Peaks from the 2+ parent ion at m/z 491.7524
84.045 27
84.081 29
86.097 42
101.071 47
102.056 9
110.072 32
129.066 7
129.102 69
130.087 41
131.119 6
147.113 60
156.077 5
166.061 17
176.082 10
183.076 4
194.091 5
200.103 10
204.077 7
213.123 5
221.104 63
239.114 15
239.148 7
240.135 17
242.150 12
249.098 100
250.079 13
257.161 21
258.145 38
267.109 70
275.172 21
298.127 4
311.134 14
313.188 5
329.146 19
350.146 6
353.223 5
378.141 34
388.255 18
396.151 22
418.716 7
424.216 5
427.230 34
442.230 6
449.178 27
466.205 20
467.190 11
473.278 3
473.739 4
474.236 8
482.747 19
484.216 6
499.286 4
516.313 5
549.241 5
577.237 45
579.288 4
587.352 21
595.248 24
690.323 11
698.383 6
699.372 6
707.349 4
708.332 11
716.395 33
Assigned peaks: 249.098 b2-H2O, 267.109 b2, 129.102 y1-H2O, 147.113 y1, 101.071 immonium Q, 577.237 b5-H2O, 86.097 immonium L/I, 130.087 y1-NH3, 258.145 y2-NH3, 427.230 y7 2+, 378.141 b3-H2O, 716.395 y6, 110.072 immonium H, 84.081 immonium K-NH3, 84.045 immonium E-H2O, 449.178 b4-H2O, 595.248 b5, 396.151 b3, 275.172 y2, 587.352 y5, 257.161 y2-H2O, 466.205 HEAQ internal, 329.146 EAQ internal, 482.747 p-H2O 2+, 388.255 y3, 239.114 a2, 311.134 EAQ-H2O internal, 242.150 QL internal, 690.323 b6-H2O, 708.332 b6, 467.190 b4, 200.103 AQ internal, 102.056 a1, 418.716 y7-NH3 2+, 699.372 y6-NH3, 442.230 EAQL internal, 698.383 y6-H2O, 516.313 y4, 313.188 AQL internal, 298.127 b5 2+, 499.286 y4-NH3
Best match: EHEAQLQK, very high, 99%
Modified residues: none; Molecular formula: C41H67N13O15; Calculated mass: 981.4880 Da; Error: +2.3 ppm; Explained intensity: 83%; Protein: Ribosome-binding protein 1 (tcc-1, Q9GRZ9); Location: 301-308; Neutral mass: 981.490 Da; Residues the ladder does not order: none

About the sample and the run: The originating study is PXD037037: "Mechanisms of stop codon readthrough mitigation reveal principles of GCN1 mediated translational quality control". Species listed for the study: Caenorhabditis elegans and Homo sapiens. The protease used was trypsin. Fragmentation: HCD; instrument: Q Exactive HF.